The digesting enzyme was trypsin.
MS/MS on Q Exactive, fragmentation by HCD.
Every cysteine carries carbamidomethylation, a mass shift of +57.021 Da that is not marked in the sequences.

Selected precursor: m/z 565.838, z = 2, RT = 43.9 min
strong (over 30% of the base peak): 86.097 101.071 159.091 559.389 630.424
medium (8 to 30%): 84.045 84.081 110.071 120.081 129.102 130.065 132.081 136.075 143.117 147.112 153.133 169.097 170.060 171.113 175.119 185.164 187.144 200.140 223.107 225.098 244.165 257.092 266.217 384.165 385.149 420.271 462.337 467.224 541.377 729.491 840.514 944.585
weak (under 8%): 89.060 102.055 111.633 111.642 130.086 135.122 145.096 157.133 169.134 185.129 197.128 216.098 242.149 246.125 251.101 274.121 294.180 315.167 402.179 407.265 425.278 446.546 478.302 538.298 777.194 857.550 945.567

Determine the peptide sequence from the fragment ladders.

Neutral mass 1129.661 Da (precursor m/z 565.838, 2+).

y ladder as read from the C-terminus, with water plus a proton (19.018) as the base:
y1 153.133: +134.115 = K(+6.02)
y2 266.217: +113.084 = L/I
y4 462.337: +196.120 = a gap (could be P + V, in either order)
y5 559.389: +97.052 = P
y6 630.424: +71.035 = A
y7 729.491: +99.067 = V
y8 857.550: +128.059 = Q
y9 944.585: +87.035 = S
Remainder from the last y ion to MH+: 186.08 = W

The b-ion series, read from the N-terminus, with a start of 1.007 (one proton):
b2 274.121: +273.114 = a gap (could be C(+57.02) + L/I, or S + W, in either order)
b3 402.179: +128.058 = Q

What the steps support is WSQVAP{196.120}LK(+6); they leave the rest open. L = Leu or Ile.

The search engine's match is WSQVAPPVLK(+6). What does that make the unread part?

196.120 Da is PV, whose residues add up to 196.121.
The whole peptide comes to 1129.659 Da, against 1129.661 measured.

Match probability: 0.99
Annotated peaks:
y(1) 153.133
y(2) 266.217
y(4) 462.337
y(5) 559.389
y(6) 630.424
y(7) 729.491
y(8) 857.550
y(9) 944.585
b(2) 274.121
b(3) 402.179
y(1)-18 135.122
y(8)-17 840.514
b(3)-18 384.165
b(3)-17 385.149
a(2) 246.125
int VA-28 143.117
int AP 169.097
int PV-28 169.134
int VA 171.113
int PV 197.128
int SQ 216.098
int PPV 294.180
int SQV 315.167
int PPVL 407.265
Imm-Q-17 84.045
Imm-L/I 86.097
Imm-Q 101.071
Imm-W 159.091